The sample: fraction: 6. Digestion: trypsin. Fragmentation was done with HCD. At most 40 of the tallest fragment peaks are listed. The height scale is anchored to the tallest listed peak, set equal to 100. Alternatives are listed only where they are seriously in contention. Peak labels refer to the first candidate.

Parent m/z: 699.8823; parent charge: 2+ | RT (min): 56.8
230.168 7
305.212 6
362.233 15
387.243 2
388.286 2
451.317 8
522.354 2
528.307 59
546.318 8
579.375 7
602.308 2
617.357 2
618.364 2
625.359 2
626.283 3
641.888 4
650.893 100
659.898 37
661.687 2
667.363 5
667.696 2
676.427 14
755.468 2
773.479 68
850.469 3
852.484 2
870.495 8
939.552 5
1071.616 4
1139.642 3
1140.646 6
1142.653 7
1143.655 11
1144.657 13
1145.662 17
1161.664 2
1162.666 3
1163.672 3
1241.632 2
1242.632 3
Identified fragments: 305.212 cleaved tag; 362.233 b1; 387.243 y5++; 451.317 y1; 522.354 y2; 528.307 b3-H3PO4; 579.375 y3; 625.359 b4-H3PO4; 626.283 b3; 650.893 precursor-H3PO4++; 676.427 y4; 773.479 y5; 850.469 b7-H3PO4; 939.552 y7-H3PO4
Assignment: (tmtpro)-GPS(ph)PPGAK(tmtpro) (99%)
Mods: a TMTpro tag on the N-terminus, phosphorylation on S3 and a TMTpro tag on K8; Monoisotopic mass: 1397.7565 Da; Explained intensity: 65%; Backbone bonds with an ion: 6 of 7; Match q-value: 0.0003; Stretches of unproven order: P2-S3